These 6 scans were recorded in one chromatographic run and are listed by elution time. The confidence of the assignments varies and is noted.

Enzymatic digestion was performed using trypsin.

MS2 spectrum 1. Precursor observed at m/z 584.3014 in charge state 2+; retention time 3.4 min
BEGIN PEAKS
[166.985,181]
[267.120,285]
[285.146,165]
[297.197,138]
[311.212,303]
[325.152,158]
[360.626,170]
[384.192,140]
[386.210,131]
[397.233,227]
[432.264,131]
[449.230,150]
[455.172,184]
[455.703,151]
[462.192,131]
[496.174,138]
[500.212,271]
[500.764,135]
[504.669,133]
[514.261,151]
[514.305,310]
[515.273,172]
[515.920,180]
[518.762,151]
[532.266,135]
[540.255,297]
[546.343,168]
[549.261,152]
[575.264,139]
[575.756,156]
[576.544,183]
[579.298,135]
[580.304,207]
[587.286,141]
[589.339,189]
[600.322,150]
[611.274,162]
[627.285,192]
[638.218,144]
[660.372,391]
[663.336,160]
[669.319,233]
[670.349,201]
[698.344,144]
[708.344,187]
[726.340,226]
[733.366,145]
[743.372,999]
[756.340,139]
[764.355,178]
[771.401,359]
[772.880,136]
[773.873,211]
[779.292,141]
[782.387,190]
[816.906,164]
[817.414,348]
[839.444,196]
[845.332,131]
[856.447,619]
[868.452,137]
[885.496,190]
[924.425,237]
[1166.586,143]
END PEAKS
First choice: RGDLGGPEGGPR (confidence 45%)
Peaks accounted for:
BEGIN PEAKS
[166.985,181] unassigned
[267.120,285] unassigned
[285.146,165] unassigned
[297.197,138] unassigned
[311.212,303] unassigned
[325.152,158] unassigned
[360.626,170] unassigned
[384.192,140] unassigned
[386.210,131] y4
[397.233,227] unassigned
[432.264,131] unassigned
[449.230,150] unassigned
[455.172,184] unassigned
[455.703,151] unassigned
[462.192,131] unassigned
[496.174,138] unassigned
[500.212,271] unassigned
[500.764,135] unassigned
[504.669,133] unassigned
[514.261,151] unassigned
[514.305,310] unassigned
[515.273,172] unassigned
[515.920,180] unassigned
[518.762,151] unassigned
[532.266,135] unassigned
[540.255,297] unassigned
[546.343,168] unassigned
[549.261,152] unassigned
[575.264,139] unassigned
[575.756,156] unassigned
[576.544,183] unassigned
[579.298,135] unassigned
[580.304,207] unassigned
[587.286,141] unassigned
[589.339,189] unassigned
[600.322,150] unassigned
[611.274,162] unassigned
[627.285,192] unassigned
[638.218,144] unassigned
[660.372,391] unassigned
[663.336,160] unassigned
[669.319,233] y7
[670.349,201] unassigned
[698.344,144] unassigned
[708.344,187] y8-H2O
[726.340,226] y8
[733.366,145] unassigned
[743.372,999] unassigned
[756.340,139] unassigned
[764.355,178] b8-H2O
[771.401,359] unassigned
[772.880,136] unassigned
[773.873,211] unassigned
[779.292,141] unassigned
[782.387,190] b8
[816.906,164] unassigned
[817.414,348] unassigned
[839.444,196] y9
[845.332,131] unassigned
[856.447,619] unassigned
[868.452,137] unassigned
[885.496,190] unassigned
[924.425,237] unassigned
[1166.586,143] unassigned
END PEAKS

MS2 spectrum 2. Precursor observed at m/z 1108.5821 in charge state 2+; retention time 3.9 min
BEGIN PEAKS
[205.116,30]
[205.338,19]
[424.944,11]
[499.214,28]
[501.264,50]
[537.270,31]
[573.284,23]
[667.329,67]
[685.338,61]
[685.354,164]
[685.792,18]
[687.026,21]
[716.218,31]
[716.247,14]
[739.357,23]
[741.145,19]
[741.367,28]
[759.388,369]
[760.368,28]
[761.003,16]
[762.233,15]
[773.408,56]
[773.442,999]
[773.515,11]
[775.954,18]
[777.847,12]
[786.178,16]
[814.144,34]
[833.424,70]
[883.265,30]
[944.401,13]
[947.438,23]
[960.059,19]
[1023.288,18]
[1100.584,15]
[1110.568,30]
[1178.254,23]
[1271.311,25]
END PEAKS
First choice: unassigned

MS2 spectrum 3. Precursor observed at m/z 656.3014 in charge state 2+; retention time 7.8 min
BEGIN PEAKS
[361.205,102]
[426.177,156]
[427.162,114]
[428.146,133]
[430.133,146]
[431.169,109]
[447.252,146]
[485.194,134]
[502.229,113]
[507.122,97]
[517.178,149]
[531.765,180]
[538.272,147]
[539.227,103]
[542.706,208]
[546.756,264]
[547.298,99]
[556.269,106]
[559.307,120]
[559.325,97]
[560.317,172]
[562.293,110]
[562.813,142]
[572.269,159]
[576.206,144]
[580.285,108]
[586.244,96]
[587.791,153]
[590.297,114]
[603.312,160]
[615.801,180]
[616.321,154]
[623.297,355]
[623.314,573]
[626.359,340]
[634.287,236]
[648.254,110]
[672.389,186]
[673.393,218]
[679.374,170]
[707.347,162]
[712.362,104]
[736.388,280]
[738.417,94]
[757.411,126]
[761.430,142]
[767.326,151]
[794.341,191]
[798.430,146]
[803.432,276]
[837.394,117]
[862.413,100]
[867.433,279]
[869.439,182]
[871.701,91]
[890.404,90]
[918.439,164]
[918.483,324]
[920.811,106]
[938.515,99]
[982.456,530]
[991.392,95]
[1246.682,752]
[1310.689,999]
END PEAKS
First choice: SNQDMLSIM[+15.9949]EK (confidence 90%)
Calculated mass: 1310.5846 Da; Precursor error: +2.7 ppm; Explained intensity: 17%; Bond coverage: 3 of 10
Peaks accounted for:
BEGIN PEAKS
[361.205,102] unassigned
[426.177,156] unassigned
[427.162,114] unassigned
[428.146,133] unassigned
[430.133,146] unassigned
[431.169,109] unassigned
[447.252,146] unassigned
[485.194,134] unassigned
[502.229,113] unassigned
[507.122,97] unassigned
[517.178,149] unassigned
[531.765,180] unassigned
[538.272,147] unassigned
[539.227,103] unassigned
[542.706,208] unassigned
[546.756,264] y9-H2O++
[547.298,99] unassigned
[556.269,106] unassigned
[559.307,120] y5-CH4SO
[559.325,97] unassigned
[560.317,172] unassigned
[562.293,110] unassigned
[562.813,142] unassigned
[572.269,159] unassigned
[576.206,144] b5
[580.285,108] unassigned
[586.244,96] unassigned
[587.791,153] unassigned
[590.297,114] unassigned
[603.312,160] unassigned
[615.801,180] unassigned
[616.321,154] unassigned
[623.297,355] unassigned
[623.314,573] unassigned
[626.359,340] unassigned
[634.287,236] unassigned
[648.254,110] unassigned
[672.389,186] y6-CH4SO
[673.393,218] unassigned
[679.374,170] unassigned
[707.347,162] unassigned
[712.362,104] unassigned
[736.388,280] y6
[738.417,94] unassigned
[757.411,126] unassigned
[761.430,142] unassigned
[767.326,151] unassigned
[794.341,191] unassigned
[798.430,146] unassigned
[803.432,276] y7-CH4SO
[837.394,117] unassigned
[862.413,100] unassigned
[867.433,279] y7
[869.439,182] unassigned
[871.701,91] unassigned
[890.404,90] unassigned
[918.439,164] unassigned
[918.483,324] unassigned
[920.811,106] unassigned
[938.515,99] unassigned
[982.456,530] y8
[991.392,95] unassigned
[1246.682,752] unassigned
[1310.689,999] unassigned
END PEAKS

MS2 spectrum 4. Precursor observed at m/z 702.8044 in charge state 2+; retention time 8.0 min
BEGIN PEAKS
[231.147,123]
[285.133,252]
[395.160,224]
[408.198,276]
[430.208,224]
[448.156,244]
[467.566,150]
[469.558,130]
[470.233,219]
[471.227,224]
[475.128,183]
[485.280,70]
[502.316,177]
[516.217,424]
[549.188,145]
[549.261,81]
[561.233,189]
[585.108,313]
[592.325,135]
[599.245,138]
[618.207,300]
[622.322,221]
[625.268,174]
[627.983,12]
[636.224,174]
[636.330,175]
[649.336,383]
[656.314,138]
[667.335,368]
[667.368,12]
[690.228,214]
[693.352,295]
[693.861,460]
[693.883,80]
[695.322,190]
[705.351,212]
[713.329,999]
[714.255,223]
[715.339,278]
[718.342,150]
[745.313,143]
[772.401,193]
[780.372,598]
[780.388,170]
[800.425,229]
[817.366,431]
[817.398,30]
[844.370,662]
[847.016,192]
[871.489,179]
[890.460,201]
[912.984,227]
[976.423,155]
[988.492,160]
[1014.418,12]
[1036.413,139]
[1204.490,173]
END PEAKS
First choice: LSNDMMGAYAGM[+15.9949]K (confidence 90%)
Calculated mass: 1403.5883 Da; Precursor error: +4.2 ppm; Explained intensity: 23%; Bond coverage: 4 of 12
Peaks accounted for:
BEGIN PEAKS
[231.147,123] unassigned
[285.133,252] unassigned
[395.160,224] unassigned
[408.198,276] unassigned
[430.208,224] unassigned
[448.156,244] unassigned
[467.566,150] unassigned
[469.558,130] unassigned
[470.233,219] unassigned
[471.227,224] unassigned
[475.128,183] unassigned
[485.280,70] unassigned
[502.316,177] unassigned
[516.217,424] unassigned
[549.188,145] unassigned
[549.261,81] unassigned
[561.233,189] b5
[585.108,313] unassigned
[592.325,135] unassigned
[599.245,138] unassigned
[618.207,300] unassigned
[622.322,221] unassigned
[625.268,174] unassigned
[627.983,12] unassigned
[636.224,174] unassigned
[636.330,175] unassigned
[649.336,383] unassigned
[656.314,138] y6
[667.335,368] unassigned
[667.368,12] unassigned
[690.228,214] unassigned
[693.352,295] unassigned
[693.861,460] unassigned
[693.883,80] unassigned
[695.322,190] unassigned
[705.351,212] unassigned
[713.329,999] y7
[714.255,223] unassigned
[715.339,278] unassigned
[718.342,150] unassigned
[745.313,143] unassigned
[772.401,193] unassigned
[780.372,598] y8-CH4SO
[780.388,170] unassigned
[800.425,229] unassigned
[817.366,431] unassigned
[817.398,30] unassigned
[844.370,662] y8
[847.016,192] unassigned
[871.489,179] unassigned
[890.460,201] unassigned
[912.984,227] unassigned
[976.423,155] unassigned
[988.492,160] unassigned
[1014.418,12] unassigned
[1036.413,139] b10-H2O
[1204.490,173] y11
END PEAKS

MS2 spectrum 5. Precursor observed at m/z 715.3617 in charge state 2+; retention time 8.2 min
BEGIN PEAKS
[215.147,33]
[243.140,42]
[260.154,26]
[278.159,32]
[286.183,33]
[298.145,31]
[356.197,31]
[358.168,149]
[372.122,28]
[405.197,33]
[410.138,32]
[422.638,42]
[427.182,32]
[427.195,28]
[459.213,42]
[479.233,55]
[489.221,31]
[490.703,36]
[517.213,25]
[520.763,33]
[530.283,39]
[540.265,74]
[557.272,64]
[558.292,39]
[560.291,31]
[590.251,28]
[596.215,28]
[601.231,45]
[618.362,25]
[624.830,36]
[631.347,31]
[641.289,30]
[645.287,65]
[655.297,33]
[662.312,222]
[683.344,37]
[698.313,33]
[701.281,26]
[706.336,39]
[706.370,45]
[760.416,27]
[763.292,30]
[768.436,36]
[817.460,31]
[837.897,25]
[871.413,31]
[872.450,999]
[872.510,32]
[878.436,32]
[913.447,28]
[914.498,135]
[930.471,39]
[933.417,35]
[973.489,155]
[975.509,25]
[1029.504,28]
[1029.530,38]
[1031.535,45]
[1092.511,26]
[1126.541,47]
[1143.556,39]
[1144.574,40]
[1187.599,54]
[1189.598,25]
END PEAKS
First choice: IEDVTPIPSDSTR (confidence 85%)
Calculated mass: 1428.7096 Da; Precursor error: -0.6 ppm; Explained intensity: 47%; Bond coverage: 5 of 12
Peaks accounted for:
BEGIN PEAKS
[215.147,33] unassigned
[243.140,42] unassigned
[260.154,26] unassigned
[278.159,32] unassigned
[286.183,33] unassigned
[298.145,31] unassigned
[356.197,31] unassigned
[358.168,149] b3
[372.122,28] unassigned
[405.197,33] unassigned
[410.138,32] unassigned
[422.638,42] unassigned
[427.182,32] unassigned
[427.195,28] unassigned
[459.213,42] unassigned
[479.233,55] unassigned
[489.221,31] unassigned
[490.703,36] unassigned
[517.213,25] unassigned
[520.763,33] unassigned
[530.283,39] unassigned
[540.265,74] b5-H2O
[557.272,64] unassigned
[558.292,39] unassigned
[560.291,31] unassigned
[590.251,28] unassigned
[596.215,28] unassigned
[601.231,45] unassigned
[618.362,25] unassigned
[624.830,36] unassigned
[631.347,31] unassigned
[641.289,30] unassigned
[645.287,65] y6-NH3
[655.297,33] unassigned
[662.312,222] y6
[683.344,37] unassigned
[698.313,33] unassigned
[701.281,26] unassigned
[706.336,39] unassigned
[706.370,45] precursor-H2O++
[760.416,27] unassigned
[763.292,30] unassigned
[768.436,36] unassigned
[817.460,31] unassigned
[837.897,25] unassigned
[871.413,31] unassigned
[872.450,999] y8
[872.510,32] unassigned
[878.436,32] unassigned
[913.447,28] unassigned
[914.498,135] unassigned
[930.471,39] unassigned
[933.417,35] unassigned
[973.489,155] y9
[975.509,25] unassigned
[1029.504,28] unassigned
[1029.530,38] unassigned
[1031.535,45] unassigned
[1092.511,26] unassigned
[1126.541,47] unassigned
[1143.556,39] unassigned
[1144.574,40] unassigned
[1187.599,54] y11
[1189.598,25] unassigned
END PEAKS

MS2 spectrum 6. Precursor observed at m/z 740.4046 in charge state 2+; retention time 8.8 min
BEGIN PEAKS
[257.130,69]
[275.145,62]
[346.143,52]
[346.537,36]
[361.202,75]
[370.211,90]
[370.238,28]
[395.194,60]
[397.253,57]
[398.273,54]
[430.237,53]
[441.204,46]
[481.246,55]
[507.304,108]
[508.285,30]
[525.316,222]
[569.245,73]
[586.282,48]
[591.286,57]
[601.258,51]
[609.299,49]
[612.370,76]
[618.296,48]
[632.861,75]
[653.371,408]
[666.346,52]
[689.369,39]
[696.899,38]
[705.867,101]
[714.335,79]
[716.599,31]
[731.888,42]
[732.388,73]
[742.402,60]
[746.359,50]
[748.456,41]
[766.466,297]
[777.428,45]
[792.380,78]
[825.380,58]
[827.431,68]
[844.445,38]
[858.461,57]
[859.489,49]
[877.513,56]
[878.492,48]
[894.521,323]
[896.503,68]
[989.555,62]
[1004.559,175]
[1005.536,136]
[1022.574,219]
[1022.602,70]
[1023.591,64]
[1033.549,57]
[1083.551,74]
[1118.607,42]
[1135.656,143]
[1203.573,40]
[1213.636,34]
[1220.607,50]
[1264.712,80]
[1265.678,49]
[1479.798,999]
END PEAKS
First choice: no confident match